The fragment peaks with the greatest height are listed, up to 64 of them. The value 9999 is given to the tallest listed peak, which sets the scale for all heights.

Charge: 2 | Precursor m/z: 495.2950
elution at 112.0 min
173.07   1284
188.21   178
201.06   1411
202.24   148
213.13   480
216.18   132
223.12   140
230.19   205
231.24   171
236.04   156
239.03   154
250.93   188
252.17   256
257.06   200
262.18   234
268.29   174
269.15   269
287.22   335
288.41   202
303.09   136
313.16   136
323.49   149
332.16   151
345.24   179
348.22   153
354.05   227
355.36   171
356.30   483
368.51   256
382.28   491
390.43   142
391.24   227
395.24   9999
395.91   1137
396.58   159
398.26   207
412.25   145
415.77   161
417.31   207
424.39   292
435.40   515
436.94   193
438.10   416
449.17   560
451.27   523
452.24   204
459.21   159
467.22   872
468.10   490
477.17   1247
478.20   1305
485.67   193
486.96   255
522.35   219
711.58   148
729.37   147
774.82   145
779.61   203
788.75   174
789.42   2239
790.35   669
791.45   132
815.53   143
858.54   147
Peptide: SIPGISFIR, probability 99%
Modified residues: none
Explained intensity: 50%
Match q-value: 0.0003
Source protein: Ferrochelatase (hemH, Q8XD39)
Species: Escherichia coli
Neutral mass: 988.575 Da
Stretches of unproven order: S1-I2, P3-I5, F7-R9
Assigned peaks:
173.07   1284 a2
188.21   178 ?
201.06   1411 b2
202.24   148 ?
213.13   480 ?
216.18   132 ?
223.12   140 ?
230.19   205 ?
231.24   171 ?
236.04   156 ?
239.03   154 ?
250.93   188 ?
252.17   256 ?
257.06   200 ?
262.18   234 ?
268.29   174 ?
269.15   269 ?
287.22   335 ?
288.41   202 ?
303.09   136 ?
313.16   136 ?
323.49   149 ?
332.16   151 ?
345.24   179 ?
348.22   153 ?
354.05   227 ?
355.36   171 ?
356.30   483 ?
368.51   256 ?
382.28   491 ?
390.43   142 ?
391.24   227 ?
395.24   9999 y7 2+
395.91   1137 ?
396.58   159 ?
398.26   207 ?
412.25   145 ?
415.77   161 ?
417.31   207 y3-H2O
424.39   292 ?
435.40   515 y3
436.94   193 ?
438.10   416 ?
449.17   560 ?
451.27   523 ?
452.24   204 ?
459.21   159 ?
467.22   872 ?
468.10   490 ?
477.17   1247 ?
478.20   1305 ?
485.67   193 ?
486.96   255 ?
522.35   219 y4
711.58   148 ?
729.37   147 ?
774.82   145 ?
779.61   203 ?
788.75   174 ?
789.42   2239 y7
790.35   669 y7 iso1
791.45   132 ?
815.53   143 ?
858.54   147 ?

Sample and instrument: Species sampled: Escherichia coli. Sample conditions: material: cells. Digestion: trypsin. MS/MS on LTQ Orbitrap Elite, fragmentation by CID. The fragment scans are low resolution (about ±0.5 m/z).